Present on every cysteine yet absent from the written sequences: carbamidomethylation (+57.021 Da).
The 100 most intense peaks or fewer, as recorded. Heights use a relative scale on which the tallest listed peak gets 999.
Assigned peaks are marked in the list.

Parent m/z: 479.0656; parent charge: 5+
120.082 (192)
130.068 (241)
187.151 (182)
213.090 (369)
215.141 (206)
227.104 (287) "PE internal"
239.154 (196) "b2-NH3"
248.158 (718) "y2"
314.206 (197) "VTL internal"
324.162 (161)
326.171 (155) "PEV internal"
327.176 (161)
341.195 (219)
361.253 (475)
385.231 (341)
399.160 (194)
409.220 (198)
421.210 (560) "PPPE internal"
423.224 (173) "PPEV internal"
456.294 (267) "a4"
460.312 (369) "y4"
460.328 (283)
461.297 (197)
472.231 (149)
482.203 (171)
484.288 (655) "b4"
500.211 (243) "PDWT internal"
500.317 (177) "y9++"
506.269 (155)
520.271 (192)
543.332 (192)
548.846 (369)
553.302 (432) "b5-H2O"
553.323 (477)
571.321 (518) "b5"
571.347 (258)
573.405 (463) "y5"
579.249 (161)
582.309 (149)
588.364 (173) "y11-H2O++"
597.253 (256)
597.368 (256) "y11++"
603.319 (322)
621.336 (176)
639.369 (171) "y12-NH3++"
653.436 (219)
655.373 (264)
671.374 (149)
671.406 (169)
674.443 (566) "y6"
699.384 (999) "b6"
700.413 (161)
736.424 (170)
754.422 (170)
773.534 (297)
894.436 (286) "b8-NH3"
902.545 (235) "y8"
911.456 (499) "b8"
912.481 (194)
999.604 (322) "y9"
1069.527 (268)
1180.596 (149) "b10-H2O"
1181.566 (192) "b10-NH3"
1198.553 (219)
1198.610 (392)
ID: VREVSQPDWTPPPEVTLVLTK, 99%
Chemical formula: C109H175N27O33; Theoretical neutral mass: 2390.2846 Da; Precursor error: +2.9 ppm; Share of listed intensity explained: 50%; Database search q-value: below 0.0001; Residues whose order the peaks leave open: V1-V4, P7-D8, W9-T10, E14-V15, V18-L19, T20-K21

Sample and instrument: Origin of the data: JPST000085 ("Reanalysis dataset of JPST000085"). The sample was sourced from Homo sapiens. Deep single-shot proteome profiling of a human induced pluripotent stem cell line using a two-meter monolithic silica C18 capillary column without prefractionation. There are no experimental groups; runs appear to be repeated analyses of three samples. Digestion protease: trypsin. Instrument for these spectra: TripleTOF 5600.